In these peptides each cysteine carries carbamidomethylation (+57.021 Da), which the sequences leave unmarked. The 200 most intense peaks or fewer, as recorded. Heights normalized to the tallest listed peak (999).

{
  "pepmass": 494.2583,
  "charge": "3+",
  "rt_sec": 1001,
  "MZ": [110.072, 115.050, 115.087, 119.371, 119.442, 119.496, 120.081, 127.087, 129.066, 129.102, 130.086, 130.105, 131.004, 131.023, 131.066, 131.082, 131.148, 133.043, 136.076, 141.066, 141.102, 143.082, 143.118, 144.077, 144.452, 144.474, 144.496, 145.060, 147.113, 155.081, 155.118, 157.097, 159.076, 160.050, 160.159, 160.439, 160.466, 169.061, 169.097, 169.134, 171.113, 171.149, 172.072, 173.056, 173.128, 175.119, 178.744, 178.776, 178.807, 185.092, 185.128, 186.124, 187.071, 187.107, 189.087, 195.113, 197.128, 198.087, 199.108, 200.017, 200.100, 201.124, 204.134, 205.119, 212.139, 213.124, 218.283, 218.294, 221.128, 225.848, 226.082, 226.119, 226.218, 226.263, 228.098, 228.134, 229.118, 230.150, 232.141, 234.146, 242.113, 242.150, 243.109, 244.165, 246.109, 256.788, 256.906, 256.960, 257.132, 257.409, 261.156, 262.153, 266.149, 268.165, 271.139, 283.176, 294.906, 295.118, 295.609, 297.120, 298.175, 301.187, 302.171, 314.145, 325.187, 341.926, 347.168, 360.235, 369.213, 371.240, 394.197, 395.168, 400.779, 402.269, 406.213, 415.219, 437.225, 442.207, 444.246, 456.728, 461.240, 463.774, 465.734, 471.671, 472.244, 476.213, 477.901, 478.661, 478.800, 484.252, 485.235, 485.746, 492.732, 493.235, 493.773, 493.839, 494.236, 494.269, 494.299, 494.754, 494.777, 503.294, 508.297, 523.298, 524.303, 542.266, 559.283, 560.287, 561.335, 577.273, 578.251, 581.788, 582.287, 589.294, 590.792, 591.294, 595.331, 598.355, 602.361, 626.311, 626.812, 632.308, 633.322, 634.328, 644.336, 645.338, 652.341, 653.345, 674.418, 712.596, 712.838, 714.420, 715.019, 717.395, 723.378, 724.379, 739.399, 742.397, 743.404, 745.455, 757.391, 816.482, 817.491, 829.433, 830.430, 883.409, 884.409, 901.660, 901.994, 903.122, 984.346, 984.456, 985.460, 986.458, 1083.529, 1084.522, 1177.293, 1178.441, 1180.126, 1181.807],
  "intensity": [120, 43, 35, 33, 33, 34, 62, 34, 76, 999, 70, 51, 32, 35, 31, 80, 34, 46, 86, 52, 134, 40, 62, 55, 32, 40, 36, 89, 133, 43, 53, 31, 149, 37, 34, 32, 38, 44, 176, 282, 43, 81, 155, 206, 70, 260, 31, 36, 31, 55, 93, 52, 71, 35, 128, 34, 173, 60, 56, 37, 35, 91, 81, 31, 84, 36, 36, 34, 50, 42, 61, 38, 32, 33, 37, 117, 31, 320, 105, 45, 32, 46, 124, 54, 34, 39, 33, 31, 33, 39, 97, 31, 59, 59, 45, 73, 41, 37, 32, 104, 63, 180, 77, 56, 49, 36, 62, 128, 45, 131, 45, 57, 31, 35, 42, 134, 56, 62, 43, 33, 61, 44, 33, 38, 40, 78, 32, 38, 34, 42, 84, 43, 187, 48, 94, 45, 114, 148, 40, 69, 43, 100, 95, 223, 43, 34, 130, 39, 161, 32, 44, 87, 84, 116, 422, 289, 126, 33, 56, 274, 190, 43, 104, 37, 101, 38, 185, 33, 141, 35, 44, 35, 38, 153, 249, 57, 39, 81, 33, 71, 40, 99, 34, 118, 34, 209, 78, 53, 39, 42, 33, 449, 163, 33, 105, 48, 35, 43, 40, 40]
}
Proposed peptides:
1. TKAPVTCAEYGKR (confidence 99%)
Mods: only the fixed ones
Formula: C63H105N19O20S
Monoisotopic mass: 1479.7504 Da
Neutral mass: 1479.753 Da
Peak annotations: 984.456 = y8; 590.792 = y10++; 230.150 = b2; 591.294 = y10++ iso1; 626.311 = y11++; 175.119 = y1; 723.378 = y6; 523.298 = y4; 883.409 = y7; 626.812 = y11++ iso1; 652.341 = y5; 301.187 = b3; 985.460 = y8 iso1; 415.219 = b8++; 360.235 = y3; 1083.529 = y9; 581.788 = y10-H2O++; 136.076 = imm. Y; 212.139 = b2-H2O; 582.287 = y10-H2O++ iso1; 884.409 = y7 iso1; 283.176 = b3-H2O; 298.175 = internal-PVT; 442.207 = y7++; 268.165 = internal-APV; 724.379 = y6 iso1; 133.043 = imm. C(cam); 369.213 = internal-APVT; 394.197 = y10+++; 524.303 = y4 iso1; 406.213 = b8-H2O++; 213.124 = b2-NH3; 542.266 = y9++; 986.458 = y8 iso2; 598.355 = b6; 653.345 = y5 iso1; 262.153 = y4++

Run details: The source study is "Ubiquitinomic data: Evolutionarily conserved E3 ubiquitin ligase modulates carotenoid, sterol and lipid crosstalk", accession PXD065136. Sample origin: Phaffia rhodozyma. Recorded for this sample: strain: CBS 6938; genotype: wild type; material: cells; time: 12 h culture; extract: K-ε-GG ubiquitin remnant peptide enrichment. For digestion, trypsin was used. Setup: Q Exactive HF-X, HCD.